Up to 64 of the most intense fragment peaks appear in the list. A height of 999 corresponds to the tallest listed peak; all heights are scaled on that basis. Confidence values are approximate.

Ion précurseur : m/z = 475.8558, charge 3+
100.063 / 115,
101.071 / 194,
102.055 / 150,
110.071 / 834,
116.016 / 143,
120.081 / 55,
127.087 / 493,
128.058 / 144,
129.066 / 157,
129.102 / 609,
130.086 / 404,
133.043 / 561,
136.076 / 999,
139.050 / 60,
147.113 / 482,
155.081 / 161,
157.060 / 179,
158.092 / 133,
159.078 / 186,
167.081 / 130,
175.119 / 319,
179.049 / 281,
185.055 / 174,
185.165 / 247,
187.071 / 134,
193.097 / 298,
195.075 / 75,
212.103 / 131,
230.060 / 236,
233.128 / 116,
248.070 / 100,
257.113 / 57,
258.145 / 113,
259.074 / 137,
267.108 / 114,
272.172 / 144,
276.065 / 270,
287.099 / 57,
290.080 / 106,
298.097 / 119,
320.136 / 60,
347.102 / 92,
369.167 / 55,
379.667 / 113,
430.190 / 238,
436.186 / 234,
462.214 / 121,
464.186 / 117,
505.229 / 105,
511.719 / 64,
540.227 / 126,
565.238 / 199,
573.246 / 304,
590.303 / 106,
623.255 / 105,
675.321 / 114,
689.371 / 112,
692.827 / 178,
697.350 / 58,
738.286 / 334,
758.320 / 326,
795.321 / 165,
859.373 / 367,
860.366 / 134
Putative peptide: C[Carbamidomethyl]DAGYTGQHC[Carbamidomethyl]EK, probability 99%
Error: +0.5 ppm; Explained intensity: 55%; Cleavages seen: 8 of 11; From protein: Tomoregulin-2 (Tmeff2, Q9QYM9); Protein positions: 291-302; Neutral mass: 1424.546 Da; Residues whose order the peaks leave open: C1-D2, G7-Q8, C10-E11
Fragment matches:
ion	m/z
immonium Q	101.07
immonium E	102.06
immonium H	110.07
int AG	129.07
y1-H2O	129.10
y1-NH3	130.09
a1	133.04
immonium Y	136.08
y1	147.11
int TG	159.08
int DA	187.07
a2	248.07
y2-H2O	258.15
b2	276.07
int C[Carbamidomethyl]E	290.08
int HC[Carbamidomethyl]	298.10
b3	347.10
y6++	379.67
y7++	430.19
y3	436.19
y8++	511.72
y9++	540.23
y4	573.25
y6	758.32
y7	859.37

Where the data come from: Species of origin: Mus musculus. Experimental condition: genotype: wild type. Enzyme used for proteolysis: trypsin. Precursors were fragmented using HCD; instrument: Q Exactive Plus.